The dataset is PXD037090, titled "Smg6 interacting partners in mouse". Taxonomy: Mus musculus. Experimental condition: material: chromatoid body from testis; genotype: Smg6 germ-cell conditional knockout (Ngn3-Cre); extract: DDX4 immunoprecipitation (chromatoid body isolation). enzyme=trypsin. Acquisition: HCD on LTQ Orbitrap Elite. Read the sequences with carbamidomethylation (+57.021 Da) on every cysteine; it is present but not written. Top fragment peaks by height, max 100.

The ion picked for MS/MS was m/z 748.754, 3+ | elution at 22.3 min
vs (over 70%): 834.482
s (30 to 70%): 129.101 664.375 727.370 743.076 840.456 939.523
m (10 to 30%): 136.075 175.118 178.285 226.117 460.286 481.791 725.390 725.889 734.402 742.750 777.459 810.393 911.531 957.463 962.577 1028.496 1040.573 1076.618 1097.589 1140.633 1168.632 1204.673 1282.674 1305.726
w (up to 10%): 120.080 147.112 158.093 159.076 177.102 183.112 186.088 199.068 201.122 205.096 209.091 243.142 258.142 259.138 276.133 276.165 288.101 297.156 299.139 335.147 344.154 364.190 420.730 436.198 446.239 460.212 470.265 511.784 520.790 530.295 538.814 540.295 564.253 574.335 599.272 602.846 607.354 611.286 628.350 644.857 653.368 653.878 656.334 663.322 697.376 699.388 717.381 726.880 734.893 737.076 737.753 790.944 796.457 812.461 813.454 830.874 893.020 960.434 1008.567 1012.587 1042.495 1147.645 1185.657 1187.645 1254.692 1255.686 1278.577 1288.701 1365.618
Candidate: (+42.01)-SSSRPVALVTGANKGIGFAITR (0.99)
Modified residues: acetylation on the N-terminus | Elemental formula: C98H166N30O30 | Calculated mass: 2243.2386 Da | Share of listed intensity explained: 72% | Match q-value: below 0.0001 | Order not shown by the fragments: S1-R4, P5-V6, A19-I20
Matched peaks: 834.482 = y8, 840.456 = b8, 664.375 = y6, 727.370 = b7, 743.076 = p-NH3+++, 939.523 = b9, 777.459 = y7, 1282.674 = b13, 1168.632 = b12, 962.577 = y9, 1076.618 = y10, 175.118 = y1, 725.889 = b15-NH3++, 1097.589 = b11, 481.791 = y9++, 1305.726 = y13, 1040.573 = b10, 1140.633 = a12, 1204.673 = y12, 734.402 = b15++, 742.750 = p-H2O+++, 911.531 = a9, 725.390 = b15-H2O++, 460.286 = y4, 460.212 = b4, 812.461 = a8, 420.730 = b8++, 653.368 = y13++, 656.334 = b6, 243.142 = internal NK, 540.295 = b11-H2O++, 120.080 = imm. F, 470.265 = b9++, 538.814 = y10++, 607.354 = y5, 602.846 = y12++, 790.944 = b16++, 697.376 = b14-NH3++, 520.790 = b10++, 276.165 = y2, 511.784 = b10-H2O++, 159.076 = internal TG, 1187.645 = y12-NH3, 644.857 = y13-NH3++, 893.020 = y18++, 1288.701 = y13-NH3, 258.142 = internal VTG, 364.190 = b7++, 1147.645 = y11, 205.096 = internal GF, 574.335 = y11++, 344.154 = internal TGAN, 199.068 = b2-H2O, 259.138 = y2-NH3, 530.295 = y10-NH3++, 158.093 = y1-NH3, 201.122 = internal VT, 183.112 = internal VT-H2O, 177.102 = internal GF-CO, 186.088 = internal AN, 276.133 = internal GFA